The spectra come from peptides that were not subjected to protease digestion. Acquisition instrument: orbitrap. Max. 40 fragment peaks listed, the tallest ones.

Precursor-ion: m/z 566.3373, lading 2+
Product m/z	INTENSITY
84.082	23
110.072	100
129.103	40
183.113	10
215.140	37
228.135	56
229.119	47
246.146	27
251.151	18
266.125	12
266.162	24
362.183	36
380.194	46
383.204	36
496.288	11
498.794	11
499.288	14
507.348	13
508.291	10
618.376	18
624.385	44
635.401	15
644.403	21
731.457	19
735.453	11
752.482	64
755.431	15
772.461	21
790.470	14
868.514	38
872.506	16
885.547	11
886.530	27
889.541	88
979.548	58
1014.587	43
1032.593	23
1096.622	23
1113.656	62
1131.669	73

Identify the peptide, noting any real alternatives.
  ELHKKLHQV (0.99)

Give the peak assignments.
84.082 immonium K-17 | 110.072 immonium H | 215.140 a2 | 228.135 y2-18 | 229.119 y2-17 | 246.146 y2 | 251.151 internal-LH | 266.125 internal-HQ | 266.162 internal-HK | 362.183 b3-18 | 380.194 b3 | 383.204 y3 | 496.288 y4 | 498.794 b8-18^2 | 499.288 b8-17^2 | 508.291 b4 | 618.376 b5-18 | 624.385 y5 | 731.457 b6-18 | 735.453 y6-17 | 752.482 y6 | 868.514 b7-18 | 872.506 y7-17 | 886.530 b7 | 889.541 y7 | 1014.587 b8 | 1131.669 p

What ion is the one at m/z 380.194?
That's b3 at m/z 380.194, in other words the first 3 residues (ELH), charge 1+.